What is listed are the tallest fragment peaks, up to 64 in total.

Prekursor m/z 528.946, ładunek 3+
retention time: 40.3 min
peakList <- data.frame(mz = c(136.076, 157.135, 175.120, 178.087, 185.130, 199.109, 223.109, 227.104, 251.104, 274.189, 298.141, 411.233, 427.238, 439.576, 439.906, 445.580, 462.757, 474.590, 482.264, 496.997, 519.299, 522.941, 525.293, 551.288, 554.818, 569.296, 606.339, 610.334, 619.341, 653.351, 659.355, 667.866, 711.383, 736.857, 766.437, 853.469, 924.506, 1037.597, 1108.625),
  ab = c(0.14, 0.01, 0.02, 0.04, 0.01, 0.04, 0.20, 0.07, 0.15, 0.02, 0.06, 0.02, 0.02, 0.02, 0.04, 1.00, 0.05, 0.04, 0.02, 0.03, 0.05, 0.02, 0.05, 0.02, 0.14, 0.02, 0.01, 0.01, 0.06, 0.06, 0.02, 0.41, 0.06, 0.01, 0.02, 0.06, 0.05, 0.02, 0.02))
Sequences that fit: {"YSPEALASIQNHVR": "confident"}
Mods: none
Intensity explained: 94%
Backbone bonds with an ion: 12 of 13
From protein: EF-hand domain-containing protein 1 (EFHC1, Q5JVL4)
Residues: 523-536
Observed mass: 1583.816 Da
Stretches of unproven order: N11-H12
Annotation: y1 at 175.12; y2 at 274.19; y4 at 525.29; y5 at 653.35; y6 at 766.44; y7 at 853.47; y7^2 at 427.24; y8 at 924.51; y8^2 at 462.76; y9 at 1037.60; y9^2 at 519.30; y10 at 1108.63; y10^2 at 554.82; y11^2 at 619.34; y12^2 at 667.87; y12^3 at 445.58; y13^2 at 711.38; y13^3 at 474.59; b2 at 251.10; y11-H2O^2 at 610.33; y12-NH3^2 at 659.36; a2 at 223.11; precursor-H2O^3 at 522.94; int. AL-CO at 157.14; int. AL at 185.13; int. PE-CO at 199.11; int. PE at 227.10; int. PEA at 298.14; int. PEALA at 482.26; int. PEALAS at 569.30; Imm-Y at 136.08

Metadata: Sample: Homo sapiens. Fragmentation was carried out by HCD.